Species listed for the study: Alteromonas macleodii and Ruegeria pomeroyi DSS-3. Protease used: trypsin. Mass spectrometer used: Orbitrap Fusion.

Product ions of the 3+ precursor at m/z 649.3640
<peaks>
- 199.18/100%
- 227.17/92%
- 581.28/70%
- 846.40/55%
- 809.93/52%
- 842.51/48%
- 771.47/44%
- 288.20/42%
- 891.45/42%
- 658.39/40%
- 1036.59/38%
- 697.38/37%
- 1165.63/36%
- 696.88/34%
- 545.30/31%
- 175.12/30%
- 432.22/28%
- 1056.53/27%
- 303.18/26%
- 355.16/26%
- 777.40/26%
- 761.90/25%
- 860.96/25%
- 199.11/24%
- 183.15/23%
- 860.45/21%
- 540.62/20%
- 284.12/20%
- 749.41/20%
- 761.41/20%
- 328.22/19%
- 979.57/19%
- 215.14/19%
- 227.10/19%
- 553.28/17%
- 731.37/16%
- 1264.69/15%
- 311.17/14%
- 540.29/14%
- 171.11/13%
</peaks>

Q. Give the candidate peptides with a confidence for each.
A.
* ILTPEGAVEGHALLIEAGR | confident, 99%

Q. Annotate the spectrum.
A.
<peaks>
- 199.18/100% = a2
- 227.17/92% = b2
- 581.28/70% = ?
- 846.40/55% = ?
- 809.93/52% = y16^2
- 842.51/48% = y8
- 771.47/44% = y7
- 288.20/42% = ?
- 891.45/42% = ?
- 658.39/40% = y6
- 1036.59/38% = y10
- 697.38/37% = y14^2 iso1
- 1165.63/36% = y11
- 696.88/34% = y14^2
- 545.30/31% = y5
- 175.12/30% = y1
- 432.22/28% = y4
- 1056.53/27% = ?
- 303.18/26% = y3
- 355.16/26% = int. PEGA
- 777.40/26% = ?
- 761.90/25% = y15^2 iso1
- 860.96/25% = y17^2 iso1
- 199.11/24% = int. TP
- 183.15/23% = ?
- 860.45/21% = y17^2
- 540.62/20% = y16^3 iso1
- 284.12/20% = int. PEG
- 749.41/20% = ?
- 761.41/20% = y15^2
- 328.22/19% = b3
- 979.57/19% = y9
- 215.14/19% = int. LT
- 227.10/19% = int. PE
- 553.28/17% = ?
- 731.37/16% = ?
- 1264.69/15% = y12
- 311.17/14% = ?
- 540.29/14% = y16^3
- 171.11/13% = int. AV
</peaks>